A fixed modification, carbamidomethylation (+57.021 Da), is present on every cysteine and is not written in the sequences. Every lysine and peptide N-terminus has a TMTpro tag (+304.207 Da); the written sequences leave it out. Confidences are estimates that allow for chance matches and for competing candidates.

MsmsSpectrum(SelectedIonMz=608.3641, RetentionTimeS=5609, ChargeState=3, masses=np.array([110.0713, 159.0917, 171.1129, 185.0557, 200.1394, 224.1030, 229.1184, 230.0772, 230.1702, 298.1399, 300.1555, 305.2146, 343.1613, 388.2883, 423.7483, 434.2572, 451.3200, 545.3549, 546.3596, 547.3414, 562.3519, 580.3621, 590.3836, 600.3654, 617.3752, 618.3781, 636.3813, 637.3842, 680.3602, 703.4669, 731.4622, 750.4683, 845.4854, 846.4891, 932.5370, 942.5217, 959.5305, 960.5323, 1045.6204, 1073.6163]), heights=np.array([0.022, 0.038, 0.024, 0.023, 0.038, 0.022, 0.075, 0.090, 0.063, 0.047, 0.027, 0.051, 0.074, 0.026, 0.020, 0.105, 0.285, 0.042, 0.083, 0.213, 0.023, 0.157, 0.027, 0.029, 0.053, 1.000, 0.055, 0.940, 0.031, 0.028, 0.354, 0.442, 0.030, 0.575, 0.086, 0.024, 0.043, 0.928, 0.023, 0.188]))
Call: ELAIDNIIGEK (99%)
Elemental formula: C69[13C]14H141N15[15N]4O25; Calculated mass: 1822.0697 Da; Intensity explained: 90%; Bonds covered: 10 of 10; Precursor neutral mass: 1822.070 Da
Peaks accounted for: 171.1129 = int(IG), 229.1184 = int(ID), 230.0772 = int(DN), 300.1555 = int(AID), 305.2146 = cleaved tag, 343.1613 = int(IDN), 434.2572 = b1, 451.3200 = y1, 547.3414 = b2, 562.3519 = y2-H2O, 580.3621 = y2, 590.3836 = a3, 600.3654 = b3-H2O, 618.3781 = b3, 637.3842 = y3, 703.4669 = a4, 731.4622 = b4, 750.4683 = y4, 846.4891 = b5, 932.5370 = a6, 942.5217 = b6-H2O, 960.5323 = b6, 1045.6204 = a7, 1073.6163 = b7

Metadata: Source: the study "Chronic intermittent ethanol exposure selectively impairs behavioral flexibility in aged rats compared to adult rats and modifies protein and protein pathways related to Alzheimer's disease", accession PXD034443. Taxonomy: Rattus norvegicus. Digestion enzyme: trypsin. Spectra were acquired on Q Exactive HF.